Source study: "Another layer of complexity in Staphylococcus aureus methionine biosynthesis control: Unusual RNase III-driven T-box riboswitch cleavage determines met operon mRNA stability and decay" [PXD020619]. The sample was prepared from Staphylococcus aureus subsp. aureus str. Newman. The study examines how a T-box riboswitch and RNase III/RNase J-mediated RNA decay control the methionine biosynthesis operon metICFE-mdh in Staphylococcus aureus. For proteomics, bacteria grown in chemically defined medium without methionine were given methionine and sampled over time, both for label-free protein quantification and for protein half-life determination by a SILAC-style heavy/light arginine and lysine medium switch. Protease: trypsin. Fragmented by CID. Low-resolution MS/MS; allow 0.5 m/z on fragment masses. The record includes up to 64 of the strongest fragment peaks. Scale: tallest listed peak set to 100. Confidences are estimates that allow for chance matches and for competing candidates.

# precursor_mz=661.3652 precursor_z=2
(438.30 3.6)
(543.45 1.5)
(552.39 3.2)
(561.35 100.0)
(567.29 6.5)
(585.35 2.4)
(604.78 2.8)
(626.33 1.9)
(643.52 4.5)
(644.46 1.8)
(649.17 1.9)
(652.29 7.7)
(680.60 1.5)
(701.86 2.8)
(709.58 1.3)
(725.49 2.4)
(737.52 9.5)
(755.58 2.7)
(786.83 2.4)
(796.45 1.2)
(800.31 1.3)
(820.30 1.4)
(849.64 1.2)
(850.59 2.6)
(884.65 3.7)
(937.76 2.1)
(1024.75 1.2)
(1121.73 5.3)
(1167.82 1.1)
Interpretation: LSPSSLGLEPWK[Label:13C(6)15N(2)], 99%
Modifications: a heavy SILAC label on K12
Chemical formula: C55[13C]6H96N12[15N]2O18
Calculated monoisotopic mass: 1320.7169 Da
Mass error: -0.8 ppm
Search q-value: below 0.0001
Protein's organism: Staphylococcus aureus
Measured neutral mass: 1320.716 Da
Order not shown by the fragments: L1-S2, P3-S4, G7-L8, P10-K12
Fragment ions:
- y3, 438.30
- y6, 737.52
- y7, 850.59
- y8, 937.76
- y10, 1121.73
- y10²⁺, 561.35
- b6, 585.35
- b8, 755.58
- b9, 884.65
- y10-H2O²⁺, 552.39